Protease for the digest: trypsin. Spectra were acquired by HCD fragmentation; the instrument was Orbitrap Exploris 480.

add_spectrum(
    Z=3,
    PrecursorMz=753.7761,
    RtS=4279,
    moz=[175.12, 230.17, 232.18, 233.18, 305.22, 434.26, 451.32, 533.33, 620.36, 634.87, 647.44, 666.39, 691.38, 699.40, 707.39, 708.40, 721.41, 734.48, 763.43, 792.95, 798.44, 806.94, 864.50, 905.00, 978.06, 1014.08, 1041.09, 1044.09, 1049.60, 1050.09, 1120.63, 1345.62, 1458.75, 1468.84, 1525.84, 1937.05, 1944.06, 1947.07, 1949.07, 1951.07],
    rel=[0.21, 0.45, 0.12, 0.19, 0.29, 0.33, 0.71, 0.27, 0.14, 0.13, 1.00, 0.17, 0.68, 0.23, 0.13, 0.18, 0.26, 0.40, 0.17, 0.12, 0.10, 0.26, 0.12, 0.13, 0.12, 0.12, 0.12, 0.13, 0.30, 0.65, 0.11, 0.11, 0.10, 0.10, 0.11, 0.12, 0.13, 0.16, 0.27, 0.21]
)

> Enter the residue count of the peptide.
Length: 12 residues.

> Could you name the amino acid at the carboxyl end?
K, lysine.

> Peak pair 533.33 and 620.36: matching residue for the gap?
Measured gap 87.03 versus residue mass 87.03: a match to serine (S).

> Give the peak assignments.
451.32,y1
647.44,y3
734.48,y4
1120.63,y7
434.26,b1
533.33,b2
620.36,b3
707.39,b4
634.87,b6^2
699.40,b7^2
1525.84,b8
763.43,b8^2
806.94,b9^2
905.00,b11^2
305.22,intact tag

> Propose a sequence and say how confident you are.
(+304.21)-EVSSK(+304.21)EEQSPVK(+304.21)
Confidence in the match: confident

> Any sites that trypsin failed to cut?
Yes, 1: after K5.